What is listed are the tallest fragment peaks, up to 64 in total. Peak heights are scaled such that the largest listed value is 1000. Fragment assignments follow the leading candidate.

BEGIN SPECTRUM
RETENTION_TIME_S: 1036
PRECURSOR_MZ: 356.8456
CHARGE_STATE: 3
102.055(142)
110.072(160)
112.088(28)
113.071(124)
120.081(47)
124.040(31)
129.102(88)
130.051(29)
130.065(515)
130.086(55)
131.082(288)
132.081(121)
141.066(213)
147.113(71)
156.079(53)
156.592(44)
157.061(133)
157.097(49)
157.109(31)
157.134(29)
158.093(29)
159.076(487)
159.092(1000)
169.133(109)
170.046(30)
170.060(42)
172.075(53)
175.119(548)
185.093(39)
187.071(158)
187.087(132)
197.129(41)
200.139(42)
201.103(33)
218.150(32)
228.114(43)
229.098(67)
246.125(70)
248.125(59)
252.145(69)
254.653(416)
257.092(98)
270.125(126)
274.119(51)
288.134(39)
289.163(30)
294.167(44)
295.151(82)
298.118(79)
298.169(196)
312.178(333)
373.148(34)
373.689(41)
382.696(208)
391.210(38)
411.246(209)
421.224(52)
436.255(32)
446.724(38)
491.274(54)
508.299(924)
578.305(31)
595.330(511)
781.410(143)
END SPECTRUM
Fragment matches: imm(E) 102.06, imm(H) 110.07, imm(R-NH3) 112.09, a2 131.08, b2-H2O 141.07, y2++ 156.59, int(SP-CO) 157.10, y1-H2O 157.11, y1-NH3 158.09, b2 159.08, imm(W) 159.09, int(PV-CO) 169.13, y1 175.12, int(SP) 185.09, int(GE) 187.07, int(PV) 197.13, int(WS-CO) 246.13, y4++ 254.65, int(WS) 274.12, y5-H2O++ 289.16, y2-H2O 294.17, y2-NH3 295.15, y5++ 298.17, y2 312.18, int(GEW) 373.15, y6-NH3++ 382.70, y6++ 391.21, y3 411.25, y7-H2O++ 446.72, y4-NH3 491.27, y4 508.30, y5-NH3 578.31, y5 595.33, y6 781.41
Peptide matches:
- TGEWSPVHR: almost certain
Mods: none; Error: +0.1 ppm; Share of listed intensity explained: 74%; Bonds covered: 7 of 8; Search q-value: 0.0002; Source protein: Mannan-binding lectin serine protease 2 (LOC106597909, A0A1S3QWE3); Residues whose order the peaks leave open: T1-G2

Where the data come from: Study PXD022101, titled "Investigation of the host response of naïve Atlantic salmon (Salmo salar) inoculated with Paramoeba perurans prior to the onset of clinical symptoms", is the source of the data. The sample under study is from Salmo salar. Recorded for this sample: material: blood serum. Digestion of the proteins employed trypsin. Precursors were fragmented using HCD; instrument: Q Exactive.